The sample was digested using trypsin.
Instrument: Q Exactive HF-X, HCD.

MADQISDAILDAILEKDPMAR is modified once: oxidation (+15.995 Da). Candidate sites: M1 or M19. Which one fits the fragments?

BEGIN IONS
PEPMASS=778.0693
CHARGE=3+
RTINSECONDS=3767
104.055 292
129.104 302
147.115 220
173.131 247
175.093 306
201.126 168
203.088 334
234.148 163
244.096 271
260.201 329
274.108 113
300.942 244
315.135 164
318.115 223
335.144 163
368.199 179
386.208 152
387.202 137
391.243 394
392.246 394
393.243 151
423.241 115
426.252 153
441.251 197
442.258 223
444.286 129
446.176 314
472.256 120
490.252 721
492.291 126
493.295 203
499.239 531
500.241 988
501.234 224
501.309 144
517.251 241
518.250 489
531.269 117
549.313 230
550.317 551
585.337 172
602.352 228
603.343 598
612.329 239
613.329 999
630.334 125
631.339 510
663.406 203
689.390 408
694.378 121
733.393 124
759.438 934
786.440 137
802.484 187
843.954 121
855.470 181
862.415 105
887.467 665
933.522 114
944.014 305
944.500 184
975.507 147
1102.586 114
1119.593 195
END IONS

Putting the modification on M19 matches b(2) at 203.088, y(4) at 490.252 and y(16)++ at 887.467; putting it on M1 does not. MADQISDAILDAILEKDPM(ox)AR, modified at M19.

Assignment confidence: near certain
Explained peaks: 490.252 = y(4) | 887.467 = y(16)++ | 203.088 = b(2) | 446.176 = b(4) | 175.093 = a(2) | 944.014 = y(17)++ | 104.055 = immonium M | 318.115 = b(3) | 855.470 = y(16)-CH4SO++ | 315.135 = ADQ internal | 426.252 = y(4)-CH4SO | 975.507 = y(8) | 786.440 = y(14)++ | 694.378 = y(12)++ | 843.954 = y(15)++ | 274.108 = SDA internal | 862.415 = y(7)
Further peaks fit a co-eluting peptide: VKYPDVSLAELGEMLSTGPISK, 3+, precursor 778.76. Ions: 147.115 = y(1) | 234.148 = y(2) | 444.286 = y(4) | 501.309 = y(5) | 689.390 = y(7) | 802.484 = y(8) | 933.522 = y(9) | 1119.593 = y(11)